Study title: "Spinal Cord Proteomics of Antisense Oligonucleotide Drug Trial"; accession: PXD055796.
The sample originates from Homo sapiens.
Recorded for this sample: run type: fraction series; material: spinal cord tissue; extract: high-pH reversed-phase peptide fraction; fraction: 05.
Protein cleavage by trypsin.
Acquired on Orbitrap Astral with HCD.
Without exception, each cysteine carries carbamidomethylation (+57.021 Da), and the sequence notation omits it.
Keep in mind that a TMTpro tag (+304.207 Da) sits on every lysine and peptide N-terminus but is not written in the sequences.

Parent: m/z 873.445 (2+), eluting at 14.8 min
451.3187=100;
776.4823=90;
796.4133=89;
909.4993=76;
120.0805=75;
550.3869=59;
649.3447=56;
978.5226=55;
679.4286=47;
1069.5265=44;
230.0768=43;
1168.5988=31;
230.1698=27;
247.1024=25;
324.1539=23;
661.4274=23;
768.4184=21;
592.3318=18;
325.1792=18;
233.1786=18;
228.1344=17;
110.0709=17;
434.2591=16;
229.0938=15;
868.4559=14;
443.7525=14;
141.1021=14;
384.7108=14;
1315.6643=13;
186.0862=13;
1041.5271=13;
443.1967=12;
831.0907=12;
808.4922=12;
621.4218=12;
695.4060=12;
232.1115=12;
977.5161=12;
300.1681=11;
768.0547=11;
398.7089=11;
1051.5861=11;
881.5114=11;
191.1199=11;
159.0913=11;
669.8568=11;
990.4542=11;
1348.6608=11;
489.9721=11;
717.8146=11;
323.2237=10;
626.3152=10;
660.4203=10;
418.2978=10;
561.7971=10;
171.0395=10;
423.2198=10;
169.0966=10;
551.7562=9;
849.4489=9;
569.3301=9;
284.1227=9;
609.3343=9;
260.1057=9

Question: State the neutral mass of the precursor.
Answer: Using (m/z − 1.00728) × 2, the mass is 1744.875 Da.

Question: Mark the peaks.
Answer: 247.1024 (y2 +NN) | 592.3318 (b3 +TGE) | 649.3447 (b4 +G) | 796.4133 (b5 +F) | 909.4993 (b6 +L) | 1069.5265 (b7 +C) | 1168.5988 (b8 +V) | 1315.6643 (b9 +F) | 229.0938 (y2-H2O) | 230.0768 (y2-NH3) | 768.4184 (a5) | 1041.5271 (a7) | 120.0805 (imm(F))

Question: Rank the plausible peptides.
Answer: TGEGFLCVFAINN
Estimated probability: 99%
Alternatives: -

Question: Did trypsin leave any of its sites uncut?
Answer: No missed sites.

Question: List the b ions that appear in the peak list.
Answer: b3, b4, b5, b6, b7, b8 and b9.

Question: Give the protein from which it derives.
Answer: GTPase HRas (HRAS, P01112), residues 74 to 86 (other genes whose proteins hold it: 2).

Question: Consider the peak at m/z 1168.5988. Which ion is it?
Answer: You are looking at b8 at m/z 1168.5988, which corresponds to the first 8 residues (TGEGFLCV), charge 1+.